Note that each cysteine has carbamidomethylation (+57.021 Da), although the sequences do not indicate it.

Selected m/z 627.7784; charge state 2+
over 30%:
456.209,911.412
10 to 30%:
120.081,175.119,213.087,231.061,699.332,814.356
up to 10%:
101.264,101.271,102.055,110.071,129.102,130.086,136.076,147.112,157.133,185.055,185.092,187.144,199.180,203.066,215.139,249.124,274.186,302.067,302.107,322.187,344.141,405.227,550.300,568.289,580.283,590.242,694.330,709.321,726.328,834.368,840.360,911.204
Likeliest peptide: DDIPDMYMVR (0.99)
Modifications: none; Elemental formula: C53H83N13O18S2; Theoretical neutral mass: 1253.5420 Da; Intensity explained: 69%; Cleavages seen: 8 of 9; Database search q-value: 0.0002; Stretches of unproven order: none
Annotation: 136.076 (imm Y); 175.119 (y1); 185.092 (int. PD-CO); 203.066 (a2); 213.087 (int. PD); 231.061 (b2); 274.186 (y2); 344.141 (b3); 405.227 (y3); 456.209 (y7++); 568.289 (y4); 699.332 (y5); 814.356 (y6); 911.412 (y7)

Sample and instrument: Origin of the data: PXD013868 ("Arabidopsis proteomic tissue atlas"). Species sampled: Arabidopsis thaliana. Protease: trypsin. Fragment spectra were generated by HCD and measured on Q Exactive HF.